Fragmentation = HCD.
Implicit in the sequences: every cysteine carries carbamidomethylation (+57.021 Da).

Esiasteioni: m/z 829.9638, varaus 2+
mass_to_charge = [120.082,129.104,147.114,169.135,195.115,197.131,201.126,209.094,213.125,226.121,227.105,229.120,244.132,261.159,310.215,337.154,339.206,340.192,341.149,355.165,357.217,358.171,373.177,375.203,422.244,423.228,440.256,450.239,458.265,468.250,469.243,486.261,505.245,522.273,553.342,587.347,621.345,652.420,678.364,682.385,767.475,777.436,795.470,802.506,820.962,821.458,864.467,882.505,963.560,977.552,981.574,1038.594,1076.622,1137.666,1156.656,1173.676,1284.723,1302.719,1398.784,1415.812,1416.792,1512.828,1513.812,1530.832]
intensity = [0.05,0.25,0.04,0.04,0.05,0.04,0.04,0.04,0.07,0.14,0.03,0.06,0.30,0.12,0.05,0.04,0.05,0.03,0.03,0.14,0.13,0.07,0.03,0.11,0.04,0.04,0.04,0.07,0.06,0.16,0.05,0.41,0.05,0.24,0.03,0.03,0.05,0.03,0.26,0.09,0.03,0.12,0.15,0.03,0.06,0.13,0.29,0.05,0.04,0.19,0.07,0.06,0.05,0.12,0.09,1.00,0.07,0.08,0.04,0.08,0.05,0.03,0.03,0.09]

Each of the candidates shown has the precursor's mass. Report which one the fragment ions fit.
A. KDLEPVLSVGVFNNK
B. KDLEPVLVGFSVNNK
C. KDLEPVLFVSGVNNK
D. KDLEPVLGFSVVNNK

KDLEPVLSVGVFNNK, option A. b and y ions matched to peaks: 26 for A, 18 for B, 18 for C and 18 for D.

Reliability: confident
Ion assignments:
147.114  y(1) +K
261.159  y(2) +N
375.203  y(3) +N
522.273  y(4) +F
621.345  y(5) +V
678.364  y(6) +G
777.436  y(7) +V
864.467  y(8) +S
977.552  y(9) +L
1076.622  y(10) +V
1173.676  y(11) +P
587.347  y(11)++
1302.719  y(12) +E
1415.812  y(13) +L
1530.832  y(14) +D
244.132  b(2) +KD
357.217  b(3) +L
486.261  b(4) +E
682.385  b(6) +PV
795.470  b(7) +L
882.505  b(8) +S
981.574  b(9) +V
1038.594  b(10) +G
1137.666  b(11) +V
1284.723  b(12) +F
1398.784  b(13) +N
1512.828  b(14) +N
129.104  y(1)-H2O
505.245  y(4)-NH3
1156.656  y(11)-NH3
1513.812  y(14)-NH3
226.121  b(2)-H2O
227.105  b(2)-NH3
339.206  b(3)-H2O
340.192  b(3)-NH3
468.250  b(4)-H2O
963.560  b(9)-H2O
458.265  a(4)
767.475  a(7)
820.962  parent-H2O++
821.458  parent-NH3++
169.135  internal PV-CO
197.131  internal PV
201.126  internal LS
229.120  internal DL
310.215  internal PVL
553.342  internal PVLSVG
120.082  immonium F